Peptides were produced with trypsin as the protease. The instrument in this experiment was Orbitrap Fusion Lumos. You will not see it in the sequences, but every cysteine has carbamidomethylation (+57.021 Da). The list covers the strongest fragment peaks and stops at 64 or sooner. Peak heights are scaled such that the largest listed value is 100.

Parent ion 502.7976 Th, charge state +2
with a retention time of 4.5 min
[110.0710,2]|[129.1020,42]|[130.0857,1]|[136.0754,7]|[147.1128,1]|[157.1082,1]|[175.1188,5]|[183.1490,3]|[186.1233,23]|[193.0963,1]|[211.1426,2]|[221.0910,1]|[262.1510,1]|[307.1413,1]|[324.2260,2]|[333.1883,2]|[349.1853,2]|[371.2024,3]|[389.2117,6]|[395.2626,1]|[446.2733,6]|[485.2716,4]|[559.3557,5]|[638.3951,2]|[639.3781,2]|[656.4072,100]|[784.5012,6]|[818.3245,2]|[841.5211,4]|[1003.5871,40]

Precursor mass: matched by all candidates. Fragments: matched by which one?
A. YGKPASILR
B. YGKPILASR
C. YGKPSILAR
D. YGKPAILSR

Answer: B, YGKPILASR. How many b and y ions does each candidate match? 7 for A, 10 for B, 7 for C and 8 for D.

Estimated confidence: high
Marked peaks:
175.12: y1
262.15: y2
333.19: y3
446.27: y4
559.36: y5
656.41: y6
784.50: y7
841.52: y8
221.09: b2
349.19: b3
157.11: y1-H2O
638.40: y6-H2O
639.38: y6-NH3
193.10: a2
183.15: internal PI-CO
186.12: internal GK
211.14: internal PI
324.23: internal PIL
395.26: internal PILA
136.08: immonium Y